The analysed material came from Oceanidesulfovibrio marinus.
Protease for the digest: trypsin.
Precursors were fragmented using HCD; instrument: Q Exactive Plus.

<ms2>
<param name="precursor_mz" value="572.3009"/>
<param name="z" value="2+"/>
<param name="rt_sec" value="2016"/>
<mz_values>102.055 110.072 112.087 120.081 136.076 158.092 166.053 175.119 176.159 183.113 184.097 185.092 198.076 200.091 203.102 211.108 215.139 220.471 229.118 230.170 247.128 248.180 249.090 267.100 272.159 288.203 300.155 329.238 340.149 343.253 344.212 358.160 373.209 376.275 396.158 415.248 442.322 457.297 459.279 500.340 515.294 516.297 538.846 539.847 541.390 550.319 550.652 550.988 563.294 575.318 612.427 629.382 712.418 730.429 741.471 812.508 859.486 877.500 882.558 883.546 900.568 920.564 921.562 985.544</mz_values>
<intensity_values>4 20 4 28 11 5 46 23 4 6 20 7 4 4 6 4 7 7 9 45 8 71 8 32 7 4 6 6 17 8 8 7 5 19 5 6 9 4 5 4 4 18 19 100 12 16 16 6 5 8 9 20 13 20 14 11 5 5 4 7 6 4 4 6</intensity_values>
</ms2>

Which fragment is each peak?
166.053 = y1, 267.100 = y2, 344.212 = b1, 415.248 = b2, 516.297 = b3, 629.382 = b4, 730.429 = b5, 877.500 = b6, 102.055 = y1-CH4SO, 203.102 = y2-CH4SO, 249.090 = y2-H2O, 396.158 = y3-H2O, 712.418 = b5-H2O, 859.486 = b6-H2O, 563.294 = precursor-H2O(2+), 120.081 = imm(F), 230.170 = whole tag

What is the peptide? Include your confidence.
[+229.1629]-NATLTFTM[+15.9949] (high, 99%)

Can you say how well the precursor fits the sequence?
Theory gives m/z 572.2995; the error is then +2.4 ppm.

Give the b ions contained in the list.
b1, b2, b3, b4, b5 and b6.